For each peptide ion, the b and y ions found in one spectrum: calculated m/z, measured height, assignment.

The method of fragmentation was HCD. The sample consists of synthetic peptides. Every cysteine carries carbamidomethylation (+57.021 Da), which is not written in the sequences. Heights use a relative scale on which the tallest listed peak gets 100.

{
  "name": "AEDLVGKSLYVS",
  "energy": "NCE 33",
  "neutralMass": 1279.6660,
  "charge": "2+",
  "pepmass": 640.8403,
  "mz_array": [316.1139,201.0870,429.1980,205.1183,753.4141,1076.5623,913.4989,528.2664,106.0499,852.4825,800.4149,696.3926,1080.5935,585.2878,368.1816,568.2977,965.5666],
  "intensity_array": [100,40,30,29,21,18,17,14,11,11,8,4,4,3,1,1,1],
  "ion": ["b3","b2","b4","y2","y7","b10","b9","b5","y1","y8","b8","y6","y10","b6","y3","y5","y9"]
}

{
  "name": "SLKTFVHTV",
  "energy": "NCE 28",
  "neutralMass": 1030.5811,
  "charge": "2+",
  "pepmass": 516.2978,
  "mz_array": [407.2345,416.2398,703.3774,457.7584,831.4723,219.1339,813.4617,356.1928,201.1234,676.4028,110.0706,602.3297,430.2660,455.2613,472.7818,329.2183,577.3344,118.0863],
  "intensity_array": [100,74,64,59,48,44,40,37,30,29,27,18,13,11,11,7,6,2],
  "ion": ["b7^2+","y7^2+","y6","b8^2+","y7","y2","b7","y3","b2","b6","immonium H","y5","b4","y4","y8^2+","b3","b5","y1"]
}

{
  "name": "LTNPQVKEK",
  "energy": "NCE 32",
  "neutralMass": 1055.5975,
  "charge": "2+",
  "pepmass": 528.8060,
  "mz_array": [728.4301,147.1128,842.4730,215.1390,421.7402,364.7187,472.2640,404.2504,276.1554,503.3188,943.5208,631.3774,653.3617],
  "intensity_array": [100,52,41,31,31,28,20,17,15,11,9,8,5],
  "ion": ["y6","y1","y7","b2","y7^2+","y6^2+","y8^2+","y3","y2","y4","y8","y5","b6"]
}

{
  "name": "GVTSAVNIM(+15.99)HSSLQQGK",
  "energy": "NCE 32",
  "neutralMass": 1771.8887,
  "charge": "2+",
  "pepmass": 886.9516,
  "mz_array": [884.4584,1258.6208,747.3995,204.1343,1031.4939,416.2140,332.1928,460.2514,660.3675,258.1448,808.9067,157.0972,1357.6892,629.8141,679.3483,758.3828,1144.5779,515.2824,742.4094,1441.7104,573.3355,147.1128,714.8668,1026.5037,345.1768,1313.6519,629.3253,1200.5677,1515.7584,1113.5358,1569.7689,572.7926,516.2505,657.3295,721.3588,889.4448],
  "intensity_array": [100,97,90,86,81,74,68,56,51,47,47,39,39,38,38,35,32,30,27,27,26,21,18,18,17,16,14,12,12,10,9,8,6,5,5,5],
  "ion": ["y8","y11","y7","y2","y9","b5","y3","y4","y6","b3","y15^2+","b2","y12","y11^2+","y12^2+","y14^2+","y10","b6","b8","b14","y5","y1","y13^2+","b10","b4","b13","b7","b12","y14","b11","b15","y10^2+","y9^2+","b13^2+","b14^2+","b9"]
}

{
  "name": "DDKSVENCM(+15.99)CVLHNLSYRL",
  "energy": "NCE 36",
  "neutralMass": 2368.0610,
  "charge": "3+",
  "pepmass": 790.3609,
  "mz_array": [902.4843,765.4254,1015.5684,538.2984,446.1881,651.3824,451.7458,132.1019,359.1561,451.2664,912.9131,1114.6367,674.2991,1005.9633,288.2030,545.2566,848.3918,1274.6674,508.2878,637.8373,231.0612,962.4473,711.3550,557.8220],
  "intensity_array": [100,89,56,52,41,37,35,24,21,13,12,12,11,11,10,10,10,10,8,8,7,7,6,4],
  "ion": ["y7","y6","y8","y4","b4","y5","y7^2+","y1","b3","y3","y14^2+","y9","b6","y16^2+","y2","b5","y13^2+","y10","y8^2+","y10^2+","b2","y15^2+","y11^2+","y9^2+"]
}

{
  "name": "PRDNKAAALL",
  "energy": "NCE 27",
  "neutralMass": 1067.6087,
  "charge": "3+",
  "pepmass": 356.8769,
  "mz_array": [132.1019,412.7223,377.2037,469.2643,341.6852,682.3631,611.3260,753.4002,824.4373,369.1881,483.2310,245.1860,306.1666,254.1611],
  "intensity_array": [100,73,43,32,29,28,22,18,14,9,9,6,6,5],
  "ion": ["y1","b8^2+","b7^2+","b9^2+","b6^2+","b6","b5","b7","b8","b3","b4","y2","b5^2+","b2"]
}

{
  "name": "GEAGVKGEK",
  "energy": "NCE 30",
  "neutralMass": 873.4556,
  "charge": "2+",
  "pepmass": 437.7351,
  "mz_array": [688.3988,187.0713,344.7030,617.3617,147.1128,333.1768,461.2718,542.2933,309.1845,560.3402,728.3574,258.1085,414.1983],
  "intensity_array": [100,88,59,59,35,24,22,13,11,7,7,5,4],
  "ion": ["y7","b2","y7^2+","y6","y1","y3","y4","b6","y6^2+","y5","b8","b3","b5"]
}

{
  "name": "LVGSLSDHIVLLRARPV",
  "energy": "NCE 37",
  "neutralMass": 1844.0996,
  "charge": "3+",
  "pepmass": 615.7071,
  "mz_array": [816.9808,587.3826,688.4120,213.1598,866.5151,744.9541,788.4701,215.1390,644.8961,518.8531,442.2773,270.1812,809.4152,923.6149,371.2401,462.3111,824.5465,1036.6990,118.0863,357.2133,598.3784,922.4993],
  "intensity_array": [100,73,30,15,15,12,11,9,8,5,4,3,3,3,2,2,2,2,1,1,1,1],
  "ion": ["y15^2+","y10^2+","y12^2+","b2","y16^2+","y13^2+","y14^2+","y2","y11^2+","y9^2+","y4","b3","b8","y8","y3","y8^2+","y7","y9","y1","b4","y5","b9"]
}

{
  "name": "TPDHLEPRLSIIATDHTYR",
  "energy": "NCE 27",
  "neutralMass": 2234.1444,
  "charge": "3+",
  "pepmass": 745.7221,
  "mz_array": [771.9230,892.9863,576.2889,836.4443,961.5157,1019.0292,693.3203,830.4387,863.4006,630.3408,772.9252,451.1936,686.8828,722.4014,792.3635,976.4847,175.1190,314.1347,564.2776,199.1077,432.2039,488.7460,573.7988,691.3158,1067.5557,288.6481,723.3966],
  "intensity_array": [100,49,38,30,30,27,22,22,16,14,14,11,11,11,11,11,8,8,8,5,5,5,5,5,5,3,3],
  "ion": ["y13^2+","y15^2+","y4","y14^2+","y16^2+","y17^2+","b6","b15^2+","y7","b11^2+","b14^2+","b4","b12^2+","b13^2+","y6","y8","y1","b3","b5","b2","y7^2+","y8^2+","b10^2+","y5","y18^2+","y4^2+","y12^2+"]
}

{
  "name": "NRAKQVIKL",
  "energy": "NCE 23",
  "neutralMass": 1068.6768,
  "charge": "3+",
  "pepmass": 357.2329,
  "mz_array": [470.2834,260.1969,469.7983,472.3493,132.1019,349.2088,299.6746,373.2809,342.1884,405.7509,810.4944,271.1513,600.4079,697.4104,300.7076,598.3420],
  "intensity_array": [100,37,37,32,26,26,21,21,16,16,16,11,11,11,5,5],
  "ion": ["b4","y2","b8^2+","y4","y1","b6^2+","b5^2+","y3","b3","b7^2+","b7","b2","y5","b6","y5^2+","b5"]
}

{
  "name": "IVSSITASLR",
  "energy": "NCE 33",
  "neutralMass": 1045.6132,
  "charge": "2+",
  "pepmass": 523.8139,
  "mz_array": [834.4680,547.3198,213.1598,747.4359,933.5364,660.4039,446.2722,175.1190,300.1918,375.2350],
  "intensity_array": [100,22,17,13,10,8,5,4,2,2],
  "ion": ["y8","y5","b2","y7","y9","y6","y4","y1","b3","y3"]
}